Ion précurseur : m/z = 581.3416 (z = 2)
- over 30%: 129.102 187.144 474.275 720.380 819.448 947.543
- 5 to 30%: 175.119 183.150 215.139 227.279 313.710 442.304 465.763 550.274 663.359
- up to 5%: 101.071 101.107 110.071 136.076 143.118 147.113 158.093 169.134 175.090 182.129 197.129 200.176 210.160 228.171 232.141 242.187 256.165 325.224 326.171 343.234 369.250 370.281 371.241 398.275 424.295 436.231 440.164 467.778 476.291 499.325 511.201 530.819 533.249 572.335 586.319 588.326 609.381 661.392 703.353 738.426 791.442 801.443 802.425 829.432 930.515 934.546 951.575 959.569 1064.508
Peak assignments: 101.107 [imm K]; 158.093 [y1-17]; 175.119 [y1]; 187.144 [a2]; 197.129 [b2-18]; 200.176 [int KV-28]; 215.139 [b2]; 228.171 [int KV]; 232.141 [y2]; 242.187 [int IK]; 325.224 [b3-18]; 343.234 [b3]; 398.275 [int IKVG]; 424.295 [b4-18]; 436.231 [y4]; 442.304 [b4]; 465.763 [y9-17^2+]; 474.275 [y9^2+]; 499.325 [b5]; 530.819 [y10^2+]; 533.249 [y5-17]; 550.274 [y5]; 572.335 [p-18^2+]; 663.359 [y6]; 703.353 [y7-17]; 720.380 [y7]; 802.425 [y8-17]; 819.448 [y8]; 930.515 [y9-17]; 947.543 [y9]
Match: TIKVGINGFGR
P(correct): 99%
Calculated monoisotopic mass: 1160.6666 Da
Error: +1.8 ppm
Backbone bonds with an ion: 9 of 10
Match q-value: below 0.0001
Order taken from the database: G8-F9

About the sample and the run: Protease: trypsin. Fragmentation = HCD.